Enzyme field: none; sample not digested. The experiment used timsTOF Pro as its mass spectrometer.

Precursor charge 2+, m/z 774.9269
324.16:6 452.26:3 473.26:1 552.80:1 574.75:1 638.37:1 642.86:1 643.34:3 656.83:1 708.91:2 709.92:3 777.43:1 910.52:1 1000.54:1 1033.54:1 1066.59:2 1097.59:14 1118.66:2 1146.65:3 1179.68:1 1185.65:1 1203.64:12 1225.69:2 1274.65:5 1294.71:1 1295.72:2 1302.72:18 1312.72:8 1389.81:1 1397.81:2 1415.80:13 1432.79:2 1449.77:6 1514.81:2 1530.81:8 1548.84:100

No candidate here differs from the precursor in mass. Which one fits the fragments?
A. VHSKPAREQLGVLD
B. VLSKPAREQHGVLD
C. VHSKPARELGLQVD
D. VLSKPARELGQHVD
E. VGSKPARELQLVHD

Chosen: A (VHSKPAREQLGVLD). Totals of matched b and y ions: 11 for A, 5 for B, 7 for C, 3 for D and 4 for E.

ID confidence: 99%
Fragment ions:
- 1000.54: y9
- 1097.59: y10
- 1225.69: y11
- 1312.72: y12
- 1449.77: y13
- 452.26: b4
- 1033.54: b9
- 1146.65: b10
- 1203.64: b11
- 1302.72: b12
- 1415.80: b13
- 1294.71: y12-18
- 1295.72: y12-17
- 1185.65: b11-18
- 642.86: b12-18^2
- 643.34: b12-17^2
- 1397.81: b13-18
- 1548.84: parent